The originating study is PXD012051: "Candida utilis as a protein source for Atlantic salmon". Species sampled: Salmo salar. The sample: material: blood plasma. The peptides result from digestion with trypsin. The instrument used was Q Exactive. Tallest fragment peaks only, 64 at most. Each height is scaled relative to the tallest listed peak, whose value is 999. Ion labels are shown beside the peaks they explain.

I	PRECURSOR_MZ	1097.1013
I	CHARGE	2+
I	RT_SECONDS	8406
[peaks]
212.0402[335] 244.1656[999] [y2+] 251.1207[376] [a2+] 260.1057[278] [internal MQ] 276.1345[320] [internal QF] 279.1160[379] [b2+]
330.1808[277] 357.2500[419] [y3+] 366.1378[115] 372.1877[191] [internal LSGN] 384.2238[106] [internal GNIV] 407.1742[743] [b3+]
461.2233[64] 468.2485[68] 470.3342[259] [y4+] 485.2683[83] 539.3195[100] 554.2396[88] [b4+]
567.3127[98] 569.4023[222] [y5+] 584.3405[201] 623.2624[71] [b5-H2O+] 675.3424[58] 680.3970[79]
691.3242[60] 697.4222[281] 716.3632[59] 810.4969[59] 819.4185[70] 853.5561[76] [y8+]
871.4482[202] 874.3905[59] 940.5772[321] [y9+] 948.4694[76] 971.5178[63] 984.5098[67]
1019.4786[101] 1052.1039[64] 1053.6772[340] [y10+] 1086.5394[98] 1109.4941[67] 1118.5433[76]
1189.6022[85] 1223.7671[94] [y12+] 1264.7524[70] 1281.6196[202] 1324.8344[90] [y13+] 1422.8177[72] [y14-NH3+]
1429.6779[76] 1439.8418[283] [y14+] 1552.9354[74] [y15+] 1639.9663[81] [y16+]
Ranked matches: {"FMQFSLDTGILSGNIVILPK": "very high"}
PTMs: none
Theoretical neutral mass: 2192.1915 Da
Bonds covered: 14 of 19
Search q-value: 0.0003
Neutral mass: 2192.188 Da
Order taken from the database: F1-M2, G9-I10, G13-I15, P19-K20